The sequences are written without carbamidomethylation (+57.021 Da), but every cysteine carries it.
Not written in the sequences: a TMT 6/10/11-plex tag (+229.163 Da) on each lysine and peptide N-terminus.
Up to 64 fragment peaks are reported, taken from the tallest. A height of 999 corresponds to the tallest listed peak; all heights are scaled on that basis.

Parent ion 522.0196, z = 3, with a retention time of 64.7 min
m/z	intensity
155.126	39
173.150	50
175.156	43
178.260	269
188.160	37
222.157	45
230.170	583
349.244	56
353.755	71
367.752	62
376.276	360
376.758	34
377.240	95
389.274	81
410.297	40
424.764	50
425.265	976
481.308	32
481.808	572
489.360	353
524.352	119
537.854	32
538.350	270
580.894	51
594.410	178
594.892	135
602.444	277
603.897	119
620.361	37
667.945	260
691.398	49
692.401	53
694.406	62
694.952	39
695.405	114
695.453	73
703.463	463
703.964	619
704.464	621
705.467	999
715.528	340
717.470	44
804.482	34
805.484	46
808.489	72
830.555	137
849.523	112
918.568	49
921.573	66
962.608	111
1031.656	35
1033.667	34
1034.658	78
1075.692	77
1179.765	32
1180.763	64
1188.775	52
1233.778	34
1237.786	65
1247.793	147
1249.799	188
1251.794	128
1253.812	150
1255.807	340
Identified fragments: 230.170 [cleaved tag] | 349.244 [a1+] | 367.752 [b2++] | 376.276 [y1+] | 377.240 [b1+] | 425.265 [b3++] | 481.808 [b4++] | 489.360 [y2+] | 538.350 [b5++] | 594.410 [y6++] | 594.892 [b6++] | 602.444 [y3+] | 715.528 [y4+] | 717.470 [b2-NH3+] | 830.555 [y5+] | 849.523 [b3+] | 962.608 [b4+] | 1075.692 [b5+] | 1188.775 [b6+]
Call: FKDLLLK (almost certain)
Mods: only the fixed ones; Formula: C67[13C]12H133N12[15N]3O16; Monoisotopic mass: 1563.0368 Da; Precursor mass error: +0.1 ppm; Share of listed intensity explained: 44%; Backbone bonds with an ion: 6 of 6; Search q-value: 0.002; Protein: Rac GTPase-activating protein 1 (Racgap1, G3HX62); Location: 55-61

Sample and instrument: In terms of species, the sample is from Cricetulus griseus. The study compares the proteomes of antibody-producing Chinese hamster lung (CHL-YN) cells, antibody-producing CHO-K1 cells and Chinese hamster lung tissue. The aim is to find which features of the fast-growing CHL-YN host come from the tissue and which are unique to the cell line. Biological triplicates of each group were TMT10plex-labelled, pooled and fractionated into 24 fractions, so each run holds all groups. Conditions of this sample: tmt channels: CHO-K1-IgG cells, CHL-YN-IgG cells, lung tissue (triplicates); fraction: 23. Enzymatic digestion was performed using trypsin. The fragmentation method was HCD, and the measurements were made on Orbitrap Fusion Lumos.